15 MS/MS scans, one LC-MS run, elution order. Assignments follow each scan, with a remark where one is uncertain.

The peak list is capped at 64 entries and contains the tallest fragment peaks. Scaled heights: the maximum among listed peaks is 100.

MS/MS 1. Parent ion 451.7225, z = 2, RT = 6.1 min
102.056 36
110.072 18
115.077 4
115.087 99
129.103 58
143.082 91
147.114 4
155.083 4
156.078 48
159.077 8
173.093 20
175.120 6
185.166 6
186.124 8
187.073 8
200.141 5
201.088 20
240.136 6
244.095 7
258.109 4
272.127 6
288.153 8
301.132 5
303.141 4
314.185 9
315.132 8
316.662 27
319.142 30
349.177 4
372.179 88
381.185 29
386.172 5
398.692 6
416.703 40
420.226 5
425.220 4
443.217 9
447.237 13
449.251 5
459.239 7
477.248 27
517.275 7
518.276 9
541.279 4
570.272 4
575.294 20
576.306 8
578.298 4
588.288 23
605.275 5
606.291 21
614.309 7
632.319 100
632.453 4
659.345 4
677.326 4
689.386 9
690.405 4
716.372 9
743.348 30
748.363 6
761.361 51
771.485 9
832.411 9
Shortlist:
- DAGAAGDVAR	90%
Chemical formula: C35H59N13O15; From protein: Epoxyqueuosine reductase QueG (DEACI_1964, A0A8S0WPZ7)
Assigned peaks:
| m/z | ion |
|---|---|
| 159.077 | a2 |
| 175.120 | y1 |
| 187.073 | b2 |
| 244.095 | b3 |
| 315.132 | b4 |
| 386.172 | b5 |
| 443.217 | precursor-NH3++ |
| 517.275 | y5 |
| 659.345 | y7 |
| 716.372 | y8 |

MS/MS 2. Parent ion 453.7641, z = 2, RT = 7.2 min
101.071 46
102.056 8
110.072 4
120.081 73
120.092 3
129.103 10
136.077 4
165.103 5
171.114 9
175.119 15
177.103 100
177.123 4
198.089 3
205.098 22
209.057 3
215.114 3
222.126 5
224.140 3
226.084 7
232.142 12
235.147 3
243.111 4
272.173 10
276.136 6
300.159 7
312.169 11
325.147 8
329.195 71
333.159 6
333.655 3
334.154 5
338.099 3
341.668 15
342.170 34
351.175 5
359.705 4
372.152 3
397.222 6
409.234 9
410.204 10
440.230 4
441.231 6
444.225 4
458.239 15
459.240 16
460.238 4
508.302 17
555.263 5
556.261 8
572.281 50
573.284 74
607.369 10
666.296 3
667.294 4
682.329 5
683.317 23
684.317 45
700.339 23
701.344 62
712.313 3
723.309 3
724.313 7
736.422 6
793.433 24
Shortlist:
- LGEVVHPR	90%
Chemical formula: C40H67N13O11; From protein: Small acid-soluble spore protein, alpha/beta-type, conserved site (DEACI_0550, A0A8S0W237)
Assigned peaks:
| m/z | ion |
|---|---|
| 102.056 | imm(E) |
| 110.072 | imm(H) |
| 171.114 | b2 |
| 175.119 | y1 |
| 272.173 | y2 |
| 300.159 | b3 |
| 359.705 | y6-H2O++ |
| 397.222 | y7++ |
| 409.234 | y3 |
| 508.302 | y4 |
| 607.369 | y5 |
| 736.422 | y6 |
| 793.433 | y7 |
Probably mixed in: GFQNEPGR (2+), giving b2 205.098, y2 232.142, y3 329.195, b3 333.159, y4 458.239, y5 572.281, y6 700.339

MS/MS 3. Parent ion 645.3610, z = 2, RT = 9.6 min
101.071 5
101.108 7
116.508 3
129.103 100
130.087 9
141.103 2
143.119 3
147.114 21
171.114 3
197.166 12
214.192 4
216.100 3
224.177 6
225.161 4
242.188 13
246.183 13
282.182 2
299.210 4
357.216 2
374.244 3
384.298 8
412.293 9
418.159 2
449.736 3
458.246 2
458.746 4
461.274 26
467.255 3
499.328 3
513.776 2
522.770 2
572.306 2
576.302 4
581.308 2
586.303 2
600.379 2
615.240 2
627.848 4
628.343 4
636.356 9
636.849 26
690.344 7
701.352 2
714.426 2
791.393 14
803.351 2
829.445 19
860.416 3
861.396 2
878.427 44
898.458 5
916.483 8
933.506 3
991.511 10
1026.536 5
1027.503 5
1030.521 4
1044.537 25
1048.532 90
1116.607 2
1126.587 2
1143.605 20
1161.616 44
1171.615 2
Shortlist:
- KLGLSTNDSQVK	99%
Chemical formula: C54H96N16O20
Assigned peaks:
| m/z | ion |
|---|---|
| 101.071 | imm(Q) |
| 101.108 | a1 |
| 129.103 | y1-H2O |
| 130.087 | y1-NH3 |
| 143.119 | internal LG-CO |
| 147.114 | y1 |
| 171.114 | internal LG |
| 214.192 | a2 |
| 216.100 | internal TN |
| 224.177 | b2-H2O |
| 225.161 | b2-NH3 |
| 242.188 | b2 |
| 246.183 | y2 |
| 282.182 | b3-NH3 |
| 299.210 | b3 |
| 357.216 | y3-NH3 |
| 374.244 | y3 |
| 384.298 | a4 |
| 412.293 | b4 |
| 418.159 | internal STND |
| 449.736 | b9-H2O++ |
| 458.746 | b9++ |
| 461.274 | y4 |
| 499.328 | b5 |
| 522.770 | b10++ |
| 572.306 | b11++ |
| 576.302 | y5 |
| 581.308 | y11++ |
| 600.379 | b6 |
| 636.356 | precursor-H2O++ |
| 636.849 | precursor-NH3++ |
| 690.344 | y6 |
| 791.393 | y7 |
| 829.445 | b8 |
| 860.416 | y8-H2O |
| 861.396 | y8-NH3 |
| 878.427 | y8 |
| 916.483 | b9 |
| 991.511 | y9 |
| 1026.536 | b10-H2O |
| 1027.503 | b10-NH3 |
| 1030.521 | y10-H2O |
| 1044.537 | b10 |
| 1048.532 | y10 |
| 1126.587 | b11-NH3 |
| 1143.605 | b11 |
| 1161.616 | y11 |

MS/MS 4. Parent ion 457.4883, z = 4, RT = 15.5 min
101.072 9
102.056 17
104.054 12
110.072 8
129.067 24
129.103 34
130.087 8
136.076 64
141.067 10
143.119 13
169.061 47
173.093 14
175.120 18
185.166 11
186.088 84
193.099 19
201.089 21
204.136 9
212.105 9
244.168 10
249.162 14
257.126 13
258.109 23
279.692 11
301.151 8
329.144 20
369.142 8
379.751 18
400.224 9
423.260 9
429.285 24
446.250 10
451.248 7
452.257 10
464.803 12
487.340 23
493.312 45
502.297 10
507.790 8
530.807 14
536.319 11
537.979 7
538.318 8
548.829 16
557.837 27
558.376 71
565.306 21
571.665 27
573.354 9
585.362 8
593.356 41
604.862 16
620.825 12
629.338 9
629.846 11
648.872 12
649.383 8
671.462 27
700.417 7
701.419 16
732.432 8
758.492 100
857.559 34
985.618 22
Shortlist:
- IYMEETGSALEEAKKK	90%
Chemical formula: C79H131N19O28S; From protein: CoB--CoM heterodisulfide reductase iron-sulfur subunit D (DEACI_0461, A0A8S0WE39)
Assigned peaks:
| m/z | ion |
|---|---|
| 102.056 | imm(E) |
| 104.054 | imm(M) |
| 129.103 | y1-H2O |
| 130.087 | y1-NH3 |
| 136.076 | imm(Y) |
| 249.162 | a2 |
| 423.260 | y7++ |
| 502.297 | y9++ |
| 530.807 | y10++ |
| 585.362 | y5-H2O |
| 732.432 | y6 |
Probably mixed in: GQAEGAVSIAAIKR (3+), giving y1 175.120, b2 186.088, b3 257.126, y5 558.376, y7 758.492, y8 857.559, y10 985.618

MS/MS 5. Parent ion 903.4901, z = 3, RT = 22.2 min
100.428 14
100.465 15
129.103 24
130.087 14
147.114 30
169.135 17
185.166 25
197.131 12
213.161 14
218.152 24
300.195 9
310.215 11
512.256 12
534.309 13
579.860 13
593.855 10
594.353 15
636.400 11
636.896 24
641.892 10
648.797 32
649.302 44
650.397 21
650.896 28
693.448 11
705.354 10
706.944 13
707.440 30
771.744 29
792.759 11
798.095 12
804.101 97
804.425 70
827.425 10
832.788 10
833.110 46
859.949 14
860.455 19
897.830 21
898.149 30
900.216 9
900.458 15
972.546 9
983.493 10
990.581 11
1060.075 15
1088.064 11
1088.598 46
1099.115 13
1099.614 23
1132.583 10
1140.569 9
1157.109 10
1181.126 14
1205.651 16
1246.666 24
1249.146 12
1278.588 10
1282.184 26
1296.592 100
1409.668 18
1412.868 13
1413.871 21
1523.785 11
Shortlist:
- LVSPHGGKLTPVLLPESERADYMAK	90%
Chemical formula: C121H198N32O36S; From protein: Sulfate adenylyltransferase (sat, A0A8S0WL52)
Assigned peaks:
| m/z | ion |
|---|---|
| 129.103 | y1-H2O |
| 130.087 | y1-NH3 |
| 147.114 | y1 |
| 185.166 | a2 |
| 213.161 | b2 |
| 218.152 | y2 |
| 300.195 | b3 |
| 310.215 | internal PVL |
| 512.256 | y4 |
| 534.309 | b5 |
| 593.855 | b12++ |
| 594.353 | b12++ iso1 |
| 641.892 | b13-NH3++ |
| 648.797 | y11++ |
| 649.302 | y11++ iso1 |
| 650.397 | b13++ |
| 650.896 | b13++ iso1 |
| 705.354 | y12++ |
| 706.944 | b14++ |
| 859.949 | y15++ |
| 860.455 | y15++ iso1 |
| 897.830 | precursor-NH3+++ |
| 990.581 | b10 |
| 1088.064 | y20++ |
| 1099.115 | b21++ |
| 1099.614 | b21++ iso1 |
| 1278.588 | y11-H2O |
| 1296.592 | y11 |
| 1409.668 | y12 |
| 1412.868 | b14 |
| 1413.871 | b14 iso1 |

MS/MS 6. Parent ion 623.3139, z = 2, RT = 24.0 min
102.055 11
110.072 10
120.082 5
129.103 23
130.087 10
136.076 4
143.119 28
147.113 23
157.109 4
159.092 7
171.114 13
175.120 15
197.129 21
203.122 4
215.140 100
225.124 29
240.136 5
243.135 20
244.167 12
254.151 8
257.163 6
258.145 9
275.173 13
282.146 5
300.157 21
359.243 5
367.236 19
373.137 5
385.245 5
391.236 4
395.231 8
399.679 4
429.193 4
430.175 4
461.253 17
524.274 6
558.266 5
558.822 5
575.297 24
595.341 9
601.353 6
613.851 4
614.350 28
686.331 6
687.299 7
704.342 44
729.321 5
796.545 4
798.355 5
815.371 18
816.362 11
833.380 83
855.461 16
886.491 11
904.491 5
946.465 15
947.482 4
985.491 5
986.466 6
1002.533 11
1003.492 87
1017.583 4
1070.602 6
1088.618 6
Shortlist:
- ELGLEENWQK	99%
Chemical formula: C55H84N14O19; From protein: Uncharacterized protein (DEACI_2079, A0A8S0VWZ9)
Assigned peaks:
| m/z | ion |
|---|---|
| 102.055 | a1 |
| 129.103 | y1-H2O |
| 130.087 | y1-NH3 |
| 143.119 | internal LG-CO |
| 147.113 | y1 |
| 159.092 | imm(W) |
| 171.114 | internal LG |
| 215.140 | a2 |
| 225.124 | b2-H2O |
| 243.135 | b2 |
| 257.163 | y2-H2O |
| 258.145 | y2-NH3 |
| 275.173 | y2 |
| 282.146 | b3-H2O |
| 300.157 | b3 |
| 373.137 | internal EEN |
| 395.231 | b4-H2O |
| 429.193 | internal NWQ |
| 430.175 | internal ENW |
| 461.253 | y3 |
| 524.274 | b5-H2O |
| 558.266 | y4-NH3 |
| 575.297 | y4 |
| 686.331 | y5-H2O |
| 704.342 | y5 |
| 815.371 | y6-H2O |
| 816.362 | y6-NH3 |
| 833.380 | y6 |
| 946.465 | y7 |
| 986.466 | y8-NH3 |
| 1003.492 | y8 |
Probably mixed in: RALMTALEIAR (2+), giving y1 175.120, y3 359.243, b8 886.491, y8 904.491, y9 1017.583, b10 1070.602, y10 1088.618

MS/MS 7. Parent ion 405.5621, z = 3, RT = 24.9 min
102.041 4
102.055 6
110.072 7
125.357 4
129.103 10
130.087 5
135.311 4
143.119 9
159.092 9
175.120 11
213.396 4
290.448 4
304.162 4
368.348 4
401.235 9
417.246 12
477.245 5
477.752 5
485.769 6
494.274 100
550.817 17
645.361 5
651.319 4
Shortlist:
- GGIWREVLER	99%
Chemical formula: C54H87N17O15; From protein: P-type Ca(2+) transporter (DEACI_0138, A0A8S0W547)
Assigned peaks:
| m/z | ion |
|---|---|
| 102.055 | imm(E) |
| 159.092 | imm(W) |
| 175.120 | y1 |
| 304.162 | y2 |
| 401.235 | y6++ |
| 417.246 | y3 |
| 485.769 | y7-NH3++ |
| 494.274 | y7++ |
| 550.817 | y8++ |
| 645.361 | y5 |

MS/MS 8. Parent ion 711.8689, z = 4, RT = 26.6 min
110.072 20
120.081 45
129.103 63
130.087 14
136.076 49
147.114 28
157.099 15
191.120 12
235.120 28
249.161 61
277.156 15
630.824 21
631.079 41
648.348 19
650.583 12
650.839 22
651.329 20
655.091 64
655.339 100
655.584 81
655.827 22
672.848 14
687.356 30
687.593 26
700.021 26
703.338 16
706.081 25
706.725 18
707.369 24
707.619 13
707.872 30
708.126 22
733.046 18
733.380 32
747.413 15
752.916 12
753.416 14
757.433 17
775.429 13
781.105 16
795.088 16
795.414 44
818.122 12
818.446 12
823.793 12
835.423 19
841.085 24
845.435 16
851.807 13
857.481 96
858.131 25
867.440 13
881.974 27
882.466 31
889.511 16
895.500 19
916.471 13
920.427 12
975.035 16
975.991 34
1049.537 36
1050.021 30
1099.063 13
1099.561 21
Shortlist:
- VGAPHSVVFGGFSAESLRDRINDSQAK	60%
Assigned peaks:
| m/z | ion |
|---|---|
| 110.072 | imm(H) |
| 120.081 | imm(F) |
| 129.103 | a2 |
| 130.087 | y1-NH3 |
| 147.114 | y1 |
| 157.099 | b2 |
| 648.348 | b7 |
| 655.091 | y24++++ |
| 655.339 | y24++++ iso1 |
| 655.584 | y24++++ iso2 |
| 672.848 | y25++++ |
| 700.021 | y19+++ |
| 707.369 | precursor-H2O++++ |
| 707.619 | precursor-NH3++++ |
| 707.872 | precursor-NH3++++ iso1 |
| 708.126 | precursor-NH3++++ iso2 |
| 733.046 | y20+++ |
| 733.380 | y20+++ iso1 |
| 747.413 | b8 |
| 795.088 | y22+++ |
| 845.435 | y15++ |
| 975.991 | y18++ |
| 1049.537 | y19++ |
| 1099.063 | y20++ |
| 1099.561 | y20++ iso1 |

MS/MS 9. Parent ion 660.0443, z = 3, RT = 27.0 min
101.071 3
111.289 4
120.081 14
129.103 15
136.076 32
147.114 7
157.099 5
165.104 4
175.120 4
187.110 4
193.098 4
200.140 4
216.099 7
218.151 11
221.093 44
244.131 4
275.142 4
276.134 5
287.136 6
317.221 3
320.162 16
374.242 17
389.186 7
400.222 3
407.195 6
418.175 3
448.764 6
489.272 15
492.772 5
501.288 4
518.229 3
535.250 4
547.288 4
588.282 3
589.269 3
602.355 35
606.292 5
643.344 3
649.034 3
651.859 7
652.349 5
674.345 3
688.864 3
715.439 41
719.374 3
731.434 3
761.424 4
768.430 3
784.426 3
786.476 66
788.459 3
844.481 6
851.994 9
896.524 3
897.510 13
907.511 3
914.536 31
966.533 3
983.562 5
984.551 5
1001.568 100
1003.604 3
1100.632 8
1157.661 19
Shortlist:
- FQELMEKISGKIKEGIK	60%
Assigned peaks:
| m/z | ion |
|---|---|
| 101.071 | imm(Q) |
| 120.081 | imm(F) |
| 129.103 | y1-H2O |
| 147.114 | y1 |
| 276.134 | b2 |
| 317.221 | y3 |
| 851.994 | y15++ |
| 907.511 | b16-H2O++ |
Probably mixed in: YGVSQAILDGVAK (2+), giving y2 218.151, b2 221.093, b3 320.162, y4 374.242, b4 407.195, b5 535.250, y6 602.355, b6 606.292, y7 715.439, b7 719.374, y8 786.476, y9 914.536, y10 1001.568, y11 1100.632

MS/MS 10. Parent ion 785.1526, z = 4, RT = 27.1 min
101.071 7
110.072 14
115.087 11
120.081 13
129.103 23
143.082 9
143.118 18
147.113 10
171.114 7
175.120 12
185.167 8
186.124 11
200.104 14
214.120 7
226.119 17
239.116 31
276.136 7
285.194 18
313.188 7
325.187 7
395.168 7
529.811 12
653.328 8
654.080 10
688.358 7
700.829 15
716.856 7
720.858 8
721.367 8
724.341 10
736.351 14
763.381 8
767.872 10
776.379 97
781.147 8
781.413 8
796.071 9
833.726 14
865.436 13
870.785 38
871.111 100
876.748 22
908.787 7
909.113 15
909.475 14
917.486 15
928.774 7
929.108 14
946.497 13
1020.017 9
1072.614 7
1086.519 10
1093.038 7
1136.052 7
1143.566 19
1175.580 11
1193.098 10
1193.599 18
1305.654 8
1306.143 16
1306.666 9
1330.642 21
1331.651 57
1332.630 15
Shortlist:
- AAGITNPQVTFDSAKQYGDDGQVRNLMIK	90%
Chemical formula: C135H217N39O45S; From protein: Bacterial capsule synthesis protein PGA_cap YfkN (DEACI_0585, A0A8S0WNU7)
Assigned peaks:
| m/z | ion |
|---|---|
| 101.071 | imm(Q) |
| 115.087 | a2 |
| 120.081 | imm(F) |
| 129.103 | y1-H2O |
| 143.082 | b2 |
| 147.113 | y1 |
| 200.104 | b3 |
| 285.194 | a4 |
| 313.188 | b4 |
| 529.811 | y9++ |
| 908.787 | y24+++ |
| 909.475 | y16-H2O++ |
| 1093.038 | y19++ |
| 1143.566 | y20++ |
| 1193.098 | y21++ |
| 1193.599 | y21++ iso1 |
| 1305.654 | y23++ |

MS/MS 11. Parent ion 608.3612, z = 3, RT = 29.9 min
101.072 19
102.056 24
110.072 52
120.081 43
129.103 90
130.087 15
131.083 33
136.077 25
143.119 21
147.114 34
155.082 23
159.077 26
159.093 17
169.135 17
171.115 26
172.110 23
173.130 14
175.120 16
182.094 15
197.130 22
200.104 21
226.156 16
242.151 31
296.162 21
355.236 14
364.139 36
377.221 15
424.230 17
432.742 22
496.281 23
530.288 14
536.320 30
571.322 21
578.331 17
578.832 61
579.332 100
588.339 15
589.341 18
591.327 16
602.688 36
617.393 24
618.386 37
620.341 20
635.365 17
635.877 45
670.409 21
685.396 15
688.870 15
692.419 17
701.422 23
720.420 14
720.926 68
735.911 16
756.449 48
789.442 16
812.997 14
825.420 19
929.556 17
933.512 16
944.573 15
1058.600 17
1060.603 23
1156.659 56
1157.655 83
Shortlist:
- QALAGLLPDDVLWRKK	90%
Chemical formula: C84H139N23O22; From protein: asparagine synthase (glutamine-hydrolyzing) (DEACI_2460, A0A8S0WZ31)
Assigned peaks:
| m/z | ion |
|---|---|
| 101.072 | a1 |
| 129.103 | y1-H2O |
| 130.087 | y1-NH3 |
| 147.114 | y1 |
| 159.093 | imm(W) |
| 172.110 | a2 |
| 182.094 | b2-H2O |
| 200.104 | b2 |
| 242.151 | internal LAG |
| 296.162 | b3-NH3 |
| 355.236 | internal LAGL |
| 536.320 | b6-H2O |
| 578.832 | y9++ |
| 602.688 | precursor-NH3+++ |
| 617.393 | y4 |
| 635.365 | y10++ |
| 720.420 | y12++ |
| 944.573 | y7 |
| 1156.659 | y9 |

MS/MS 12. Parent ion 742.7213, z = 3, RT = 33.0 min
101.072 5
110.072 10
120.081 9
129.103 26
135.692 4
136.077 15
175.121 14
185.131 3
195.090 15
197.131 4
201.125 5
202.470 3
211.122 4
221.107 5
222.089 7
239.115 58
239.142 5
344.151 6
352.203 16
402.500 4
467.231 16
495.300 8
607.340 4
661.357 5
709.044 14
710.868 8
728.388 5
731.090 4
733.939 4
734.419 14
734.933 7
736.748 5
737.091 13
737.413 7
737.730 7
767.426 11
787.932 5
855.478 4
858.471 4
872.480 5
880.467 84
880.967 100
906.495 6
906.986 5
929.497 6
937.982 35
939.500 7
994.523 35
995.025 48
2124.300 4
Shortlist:
- THIDPELGMQDFIAREVVR	90%
Chemical formula: C97H156N28O30S; From protein: Succinate--CoA ligase [ADP-forming] subunit beta (sucC, A0A8S0WFY4)
Assigned peaks:
| m/z | ion |
|---|---|
| 101.072 | imm(Q) |
| 110.072 | imm(H) |
| 120.081 | imm(F) |
| 175.121 | y1 |
| 185.131 | internal IA |
| 211.122 | a2 |
| 221.107 | b2-H2O |
| 239.115 | b2 |
| 352.203 | b3 |
| 467.231 | b4 |
| 495.300 | y8++ |
| 710.868 | y12++ |
| 767.426 | y13++ |
| 880.467 | y15++ |
| 880.967 | y15++ iso1 |
| 937.982 | y16++ |
| 994.523 | y17++ |
| 995.025 | y17++ iso1 |

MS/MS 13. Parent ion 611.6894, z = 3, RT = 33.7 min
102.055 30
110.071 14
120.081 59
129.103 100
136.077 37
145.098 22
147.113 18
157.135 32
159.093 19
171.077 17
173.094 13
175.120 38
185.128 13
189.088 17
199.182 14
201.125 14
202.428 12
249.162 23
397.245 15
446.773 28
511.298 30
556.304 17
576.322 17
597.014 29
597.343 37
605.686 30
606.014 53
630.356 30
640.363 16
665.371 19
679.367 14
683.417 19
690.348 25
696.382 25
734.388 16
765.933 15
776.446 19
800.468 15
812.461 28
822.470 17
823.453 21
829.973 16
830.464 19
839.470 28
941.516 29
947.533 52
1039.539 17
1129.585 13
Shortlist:
- TALRLGAEEVSIVYRR	90%
Chemical formula: C80H137N25O24; From protein: Ferredoxin-NADP+ reductase (DEACI_2509, A0A8S0VXP4)
Assigned peaks:
| m/z | ion |
|---|---|
| 102.055 | imm(E) |
| 136.077 | imm(Y) |
| 145.098 | a2 |
| 173.094 | b2 |
| 175.120 | y1 |
| 397.245 | y6++ |
| 446.773 | y7++ |
| 511.298 | y8++ |
| 576.322 | y4-NH3 |
| 605.686 | precursor-H2O+++ |
| 606.014 | precursor-NH3+++ |
| 683.417 | b7 |
| 696.382 | y12++ |
| 765.933 | y13-NH3++ |
| 776.446 | y6-NH3 |
| 812.461 | b8 |
| 822.470 | y14-NH3++ |
| 829.973 | b15++ |
| 941.516 | b9 |

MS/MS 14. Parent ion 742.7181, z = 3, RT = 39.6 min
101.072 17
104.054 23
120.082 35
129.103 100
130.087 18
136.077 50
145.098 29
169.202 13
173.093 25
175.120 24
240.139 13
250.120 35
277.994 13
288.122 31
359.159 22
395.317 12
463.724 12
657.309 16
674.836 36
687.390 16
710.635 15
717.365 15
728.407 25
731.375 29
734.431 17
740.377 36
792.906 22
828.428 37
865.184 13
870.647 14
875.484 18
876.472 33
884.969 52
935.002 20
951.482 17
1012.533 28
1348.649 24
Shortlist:
- TADAVLAAMQELHFTPNGLAR	99%
Chemical formula: C97H156N28O30S; From protein: HTH-type transcriptional repressor PurR (DEACI_1594, A0A8S0WXG1)
Assigned peaks:
| m/z | ion |
|---|---|
| 101.072 | imm(Q) |
| 104.054 | imm(M) |
| 120.082 | imm(F) |
| 145.098 | a2 |
| 173.093 | b2 |
| 175.120 | y1 |
| 288.122 | b3 |
| 359.159 | b4 |
| 728.407 | y7 |
| 792.906 | y14++ |
| 828.428 | y15++ |
| 875.484 | y8 |
| 884.969 | y16++ |
| 1012.533 | y9 |

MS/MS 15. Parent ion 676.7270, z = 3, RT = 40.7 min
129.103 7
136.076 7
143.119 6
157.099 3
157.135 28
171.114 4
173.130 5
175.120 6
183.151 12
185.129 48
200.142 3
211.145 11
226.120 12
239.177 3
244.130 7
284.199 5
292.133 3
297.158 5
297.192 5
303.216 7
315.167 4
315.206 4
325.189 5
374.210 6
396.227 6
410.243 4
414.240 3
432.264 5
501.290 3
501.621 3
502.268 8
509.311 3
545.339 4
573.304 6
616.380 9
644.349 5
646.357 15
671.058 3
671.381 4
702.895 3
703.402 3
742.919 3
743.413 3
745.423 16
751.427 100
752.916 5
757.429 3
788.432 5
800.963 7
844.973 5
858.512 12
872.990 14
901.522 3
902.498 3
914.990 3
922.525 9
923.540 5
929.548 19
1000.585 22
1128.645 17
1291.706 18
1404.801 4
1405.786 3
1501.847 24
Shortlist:
- IAVGSVPIYQAAIEAIEKR	99%
Chemical formula: C92H154N24O27; From protein: Phosphomethylpyrimidine synthase (DEACI_0775, A0A8S0Y1Z0)
Assigned peaks:
| m/z | ion |
|---|---|
| 129.103 | internal VG-CO |
| 136.076 | imm(Y) |
| 143.119 | internal AV-CO |
| 157.099 | internal VG |
| 157.135 | a2 |
| 171.114 | internal AV |
| 175.120 | y1 |
| 183.151 | internal PI-CO |
| 185.129 | b2 |
| 211.145 | internal PI |
| 226.120 | internal VGS-H2O |
| 244.130 | internal VGS |
| 284.199 | b3 |
| 292.133 | internal YQ |
| 303.216 | y2 |
| 315.167 | internal AVGS |
| 374.210 | internal PIY |
| 410.243 | b5-H2O |
| 432.264 | y3 |
| 502.268 | internal PIYQ |
| 509.311 | b6-H2O |
| 545.339 | y4 |
| 573.304 | internal PIYQA |
| 616.380 | y5 |
| 644.349 | internal PIYQAA |
| 646.357 | y11++ |
| 702.895 | y12++ |
| 703.402 | y12++ iso1 |
| 742.919 | y13-NH3++ |
| 745.423 | y6 |
| 751.427 | y13++ |
| 800.963 | y14++ |
| 858.512 | y7 |
| 872.990 | y16++ |
| 922.525 | y17++ |
| 929.548 | y8 |
| 1000.585 | y9 |
| 1128.645 | y10 |
| 1291.706 | y11 |
| 1404.801 | y12 |
| 1501.847 | y13 |

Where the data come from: Organism: Acididesulfobacillus acetoxydans. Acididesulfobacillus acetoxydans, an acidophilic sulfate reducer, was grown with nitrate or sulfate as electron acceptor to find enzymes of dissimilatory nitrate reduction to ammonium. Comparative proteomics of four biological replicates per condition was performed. The sample: strain: DSM 29876; material: cells; medium: anoxic basal medium with glycerol and yeast extract; time: mid-exponential phase; treatment: sulfate as electron acceptor (20 mM sulfate). enzyme=trypsin. Acquisition: HCD on Orbitrap Exploris 480.